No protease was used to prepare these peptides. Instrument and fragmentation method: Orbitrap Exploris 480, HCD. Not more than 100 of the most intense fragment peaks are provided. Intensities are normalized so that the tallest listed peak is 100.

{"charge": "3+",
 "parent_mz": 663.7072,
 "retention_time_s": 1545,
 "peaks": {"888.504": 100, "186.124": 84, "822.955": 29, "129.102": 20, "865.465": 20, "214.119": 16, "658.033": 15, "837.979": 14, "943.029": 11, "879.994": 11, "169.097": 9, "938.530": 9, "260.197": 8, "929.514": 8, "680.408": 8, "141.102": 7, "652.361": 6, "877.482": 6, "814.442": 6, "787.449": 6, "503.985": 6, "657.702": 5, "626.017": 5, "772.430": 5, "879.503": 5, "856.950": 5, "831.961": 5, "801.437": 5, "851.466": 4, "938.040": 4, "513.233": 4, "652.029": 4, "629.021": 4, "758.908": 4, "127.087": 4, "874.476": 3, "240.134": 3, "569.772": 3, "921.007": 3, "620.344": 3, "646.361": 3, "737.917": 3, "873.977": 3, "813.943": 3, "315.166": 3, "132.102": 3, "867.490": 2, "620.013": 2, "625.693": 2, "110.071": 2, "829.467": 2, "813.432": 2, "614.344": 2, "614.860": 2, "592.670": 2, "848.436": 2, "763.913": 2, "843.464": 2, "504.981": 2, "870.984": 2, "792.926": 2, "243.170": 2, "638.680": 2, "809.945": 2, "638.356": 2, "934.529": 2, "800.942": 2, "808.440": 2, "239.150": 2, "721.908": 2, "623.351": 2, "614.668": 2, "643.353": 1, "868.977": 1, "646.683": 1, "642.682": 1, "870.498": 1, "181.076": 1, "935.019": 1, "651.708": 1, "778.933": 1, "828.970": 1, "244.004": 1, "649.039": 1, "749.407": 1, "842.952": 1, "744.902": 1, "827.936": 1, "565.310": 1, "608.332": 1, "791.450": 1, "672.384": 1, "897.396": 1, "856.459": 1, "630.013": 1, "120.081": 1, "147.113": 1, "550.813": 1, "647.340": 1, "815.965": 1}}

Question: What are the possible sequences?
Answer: {"NVTTVDTKRRTETVQKL": 0.99}

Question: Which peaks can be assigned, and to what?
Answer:
| m/z | ion |
|---|---|
| 888.504 | y15++ |
| 186.124 | a2 |
| 865.465 | b15++ |
| 214.119 | b2 |
| 658.033 | p-NH3+++ |
| 837.979 | y14++ |
| 879.994 | y15-NH3++ |
| 260.197 | y2 |
| 929.514 | b16++ |
| 680.408 | y11++ |
| 787.449 | y13++ |
| 657.702 | p-H2O+++ |
| 879.503 | y15-H2O++ |
| 856.950 | b15-NH3++ |
| 801.437 | b14++ |
| 938.040 | y16++ |
| 921.007 | b16-NH3++ |
| 737.917 | y12++ |
| 315.166 | b3 |
| 132.102 | y1 |
| 625.693 | y16+++ |
| 829.467 | y14-NH3++ |
| 592.670 | y15+++ |
| 792.926 | b14-NH3++ |
| 243.170 | y2-NH3 |
| 828.970 | y14-H2O++ |
| 856.459 | b15-H2O++ |